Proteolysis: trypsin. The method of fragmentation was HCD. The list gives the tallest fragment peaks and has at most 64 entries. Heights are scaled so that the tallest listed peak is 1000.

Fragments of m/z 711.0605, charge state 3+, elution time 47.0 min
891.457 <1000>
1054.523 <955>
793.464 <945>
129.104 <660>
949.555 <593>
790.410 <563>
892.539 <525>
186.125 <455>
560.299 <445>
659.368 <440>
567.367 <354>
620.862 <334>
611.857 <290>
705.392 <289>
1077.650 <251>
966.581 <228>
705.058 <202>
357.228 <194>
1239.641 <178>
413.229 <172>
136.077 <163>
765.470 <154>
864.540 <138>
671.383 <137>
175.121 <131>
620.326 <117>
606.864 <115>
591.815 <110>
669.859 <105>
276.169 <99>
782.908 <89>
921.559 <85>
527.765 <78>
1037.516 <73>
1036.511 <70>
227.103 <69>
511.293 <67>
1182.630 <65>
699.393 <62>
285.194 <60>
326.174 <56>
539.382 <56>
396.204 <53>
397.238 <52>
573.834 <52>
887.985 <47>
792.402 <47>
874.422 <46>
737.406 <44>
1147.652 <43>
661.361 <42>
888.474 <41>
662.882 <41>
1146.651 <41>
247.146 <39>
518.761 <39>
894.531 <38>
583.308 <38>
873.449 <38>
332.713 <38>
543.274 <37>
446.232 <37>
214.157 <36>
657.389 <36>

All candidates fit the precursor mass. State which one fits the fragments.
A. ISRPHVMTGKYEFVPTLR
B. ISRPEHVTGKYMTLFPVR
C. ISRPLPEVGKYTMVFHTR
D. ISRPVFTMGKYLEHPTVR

C, i.e. ISRPLPEVGKYTMVFHTR. Ion types: b and y; matched: 3 for A, 4 for B, 27 for C and 3 for D.

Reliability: very strong, 99%
Assignments: y1 at 175.121; y2 at 276.169; y3 at 413.229; y4 at 560.299; y5 at 659.368; y6 at 790.410; y7 at 891.457; y7++ at 446.232; y8 at 1054.523; y8++ at 527.765; y9 at 1182.630; y9++ at 591.815; y10 at 1239.641; y10++ at 620.326; y11++ at 669.859; y13++ at 782.908; y15++ at 887.985; b3 at 357.228; b5 at 567.367; b6++ at 332.713; b7 at 793.464; b7++ at 397.238; b8 at 892.539; b9 at 949.555; b10 at 1077.650; b11++ at 620.862; b12++ at 671.383; y3-NH3 at 396.204; y4-NH3 at 543.274; y7-H2O at 873.449; y8-H2O at 1036.511; y8-H2O++ at 518.761; b11-H2O++ at 611.857; a7 at 765.470; a8 at 864.540; a9 at 921.559; p-H2O+++ at 705.058; p-NH3+++ at 705.392; GK internal at 186.125; PE internal at 227.103; VF internal at 247.146; VGK internal at 285.194; PEV internal at 326.174; PEVGK internal at 511.293; imm(Y) at 136.077; y8-H2O M+1 at 1037.516